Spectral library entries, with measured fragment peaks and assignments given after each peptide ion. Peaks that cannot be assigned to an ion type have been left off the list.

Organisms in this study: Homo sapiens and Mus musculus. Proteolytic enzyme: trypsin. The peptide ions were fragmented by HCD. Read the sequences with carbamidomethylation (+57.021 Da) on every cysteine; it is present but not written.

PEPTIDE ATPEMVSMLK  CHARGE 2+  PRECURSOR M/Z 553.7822
129.10 24 y1-H2O
130.09 15 y1-NH3
145.10 31 a2
147.11 26 y1
155.08 8 b2-H2O
173.09 27 b2
199.11 23 int. TP
227.10 33 int. PE
242.15 6 a3
260.20 8 y2
358.14 12 int. PEM
457.21 6 int. PEMV
467.74 100 y8 2+
478.27 18 y4
577.33 15 y5
675.28 6 int. PEMVSM
708.38 48 y6
819.41 6 y7-H2O
837.42 50 y7
934.47 51 y8
Assignment confidence: 99%

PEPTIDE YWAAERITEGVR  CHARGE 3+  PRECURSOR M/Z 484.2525
112.09 1 R-NH3 immonium
115.09 2 int. AA-CO
136.08 45 Y immonium
143.08 2 int. AA
158.09 1 y1-NH3
159.09 9 W immonium
175.12 7 y1
322.15 15 a2
331.21 5 y3
350.15 5 b2
415.74 4 y7 2+
480.27 2 y8 2+
515.78 15 y9 2+
542.30 2 y10-H2O 2+
542.79 2 y10-NH3 2+
551.30 100 y10 2+
561.30 2 y5
635.83 1 y11-NH3 2+
636.34 2 y11-NH3 2+ 13C
644.34 37 y11 2+
674.38 3 y6
813.45 2 y7-NH3
942.49 1 y8-NH3
Assignment confidence: 99%